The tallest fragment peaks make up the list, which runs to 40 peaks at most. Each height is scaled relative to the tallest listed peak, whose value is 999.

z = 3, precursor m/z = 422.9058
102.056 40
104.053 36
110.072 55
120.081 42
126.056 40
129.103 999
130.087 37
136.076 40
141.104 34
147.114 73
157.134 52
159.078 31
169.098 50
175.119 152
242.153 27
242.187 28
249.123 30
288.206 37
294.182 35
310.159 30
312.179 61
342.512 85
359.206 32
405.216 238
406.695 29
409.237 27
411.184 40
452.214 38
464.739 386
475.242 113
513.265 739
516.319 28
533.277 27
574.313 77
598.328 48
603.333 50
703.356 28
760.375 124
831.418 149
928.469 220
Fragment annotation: Imm-E (102.056), Imm-H (110.072), Imm-Y (136.076), internal-PA-CO (141.104), internal-PA (169.098), y1 (175.119), b2 (242.187), y8 3+ (310.159), y2 (312.179), y9 3+ (342.512), internal-PPAGE (452.214), y8 2+ (464.739), y3 (475.242), y9 2+ (513.265), y4 (574.313), y5 (703.356), y6 (760.375), y7 (831.418), y8 (928.469)
Candidate sequences:
1. IKPPAGEVYHR	99%
PTMs: none | Monoisotopic mass: 1265.6881 Da | Mass error: +5.9 ppm | Matched intensity: 56% | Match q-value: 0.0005 | Source protein: NADH-quinone oxidoreductase subunit D (nuoD, A0A8S0X0P8) | Location: 293-303 | Taxon: Acididesulfobacillus acetoxydans | Observed mass: 1265.696 Da | Termini: one end was not made by the enzyme

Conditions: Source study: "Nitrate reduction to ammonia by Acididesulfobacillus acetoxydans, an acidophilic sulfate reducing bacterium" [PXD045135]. The biological source of the sample is Acididesulfobacillus acetoxydans. The sample: strain: DSM 29876; material: cells; medium: anoxic basal medium with glycerol and yeast extract; time: mid-exponential phase; treatment: nitrate as electron acceptor (20 mM nitrate). The protease here was trypsin. Which instrument and fragmentation? Orbitrap Exploris 480 and HCD.